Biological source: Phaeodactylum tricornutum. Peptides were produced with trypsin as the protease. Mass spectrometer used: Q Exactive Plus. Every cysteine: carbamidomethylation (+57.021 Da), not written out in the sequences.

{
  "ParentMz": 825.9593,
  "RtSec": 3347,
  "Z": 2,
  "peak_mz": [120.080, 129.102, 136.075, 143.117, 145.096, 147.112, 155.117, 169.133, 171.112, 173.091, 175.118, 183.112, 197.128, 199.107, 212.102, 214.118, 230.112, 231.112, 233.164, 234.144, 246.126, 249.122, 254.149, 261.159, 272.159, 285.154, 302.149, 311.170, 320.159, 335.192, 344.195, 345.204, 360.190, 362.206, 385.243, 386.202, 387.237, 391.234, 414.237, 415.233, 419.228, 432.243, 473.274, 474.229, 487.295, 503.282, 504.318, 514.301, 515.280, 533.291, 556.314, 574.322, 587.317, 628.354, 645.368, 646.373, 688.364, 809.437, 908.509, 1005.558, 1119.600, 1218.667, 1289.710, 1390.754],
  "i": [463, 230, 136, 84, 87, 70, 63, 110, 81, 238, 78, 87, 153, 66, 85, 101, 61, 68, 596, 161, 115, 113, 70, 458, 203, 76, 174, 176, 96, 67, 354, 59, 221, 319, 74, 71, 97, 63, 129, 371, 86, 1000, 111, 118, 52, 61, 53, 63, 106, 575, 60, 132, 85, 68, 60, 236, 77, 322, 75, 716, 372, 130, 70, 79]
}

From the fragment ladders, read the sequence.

For precursor m/z 825.9593 and charge 2+: neutral mass 1649.904 Da.

y series read C-terminus first; origin at water plus a proton (19.018):
y1 147.112: +128.094 = K
y2 234.144: +87.032 = S
y3 335.192: +101.048 = T
y4 432.243: +97.051 = P
y5 533.291: +101.048 = T
y6 646.373: +113.082 = L/I
y7 809.437: +163.064 = Y
y8 908.509: +99.072 = V
y10 1119.600: +211.091 = a gap that fits N + P (order open)
y11 1218.667: +99.067 = V
y12 1289.710: +71.043 = A
y13 1390.754: +101.044 = T
The last y ion falls 260.16 short of MH+, which corresponds to a gap that fits F + L/I (order open)

b series, reading in from the N-terminus, initial value a proton (1.007):
b2 261.159: +260.152 = a gap that fits F + L/I (order open)
b3 362.206: +101.047 = T

The steps fix [gap 260.152]TAV[gap 211.091]VYLTPTSK, where a mass stands for residues that they leave open. Any L could be I.

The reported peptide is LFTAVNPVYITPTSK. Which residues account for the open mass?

260.152: LF, 260.152 by calculation
211.091: NP, 211.096 by calculation
The whole peptide comes to 1649.903 Da, against 1649.904 measured.

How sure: 99%
Fragment ions: 147.112 (y(1)) | 234.144 (y(2)) | 335.192 (y(3)) | 432.243 (y(4)) | 533.291 (y(5)) | 646.373 (y(6)) | 809.437 (y(7)) | 908.509 (y(8)) | 503.282 (y(9)(2+)) | 1119.600 (y(10)) | 1218.667 (y(11)) | 1289.710 (y(12)) | 1390.754 (y(13)) | 261.159 (b(2)) | 362.206 (b(3)) | 129.102 (y(1)-H2O) | 414.237 (y(4)-H2O) | 515.280 (y(5)-H2O) | 344.195 (b(3)-H2O) | 415.233 (b(4)-H2O) | 514.301 (b(5)-H2O) | 233.164 (a(2)) | 143.117 (int. AV-CO) | 145.096 (int. TA-CO) | 169.133 (int. PV-CO) | 171.112 (int. AV) | 173.091 (int. TA) | 197.128 (int. PV) | 199.107 (int. TP) | 212.102 (int. NP) | 214.118 (int. VN) | 231.112 (int. FT-H2O) | 249.122 (int. FT) | 254.149 (int. TAV-H2O) | 272.159 (int. TAV) | 285.154 (int. AVN) | 302.149 (int. FTA-H2O) | 311.170 (int. VNP) | 320.159 (int. FTA) | 360.190 (int. PVY) | 386.202 (int. TAVN) | 419.228 (int. FTAV) | 473.274 (int. PVYI) | 474.229 (int. NPVY) | 574.322 (int. PVYIT) | 120.080 (Imm-F) | 136.075 (Imm-Y)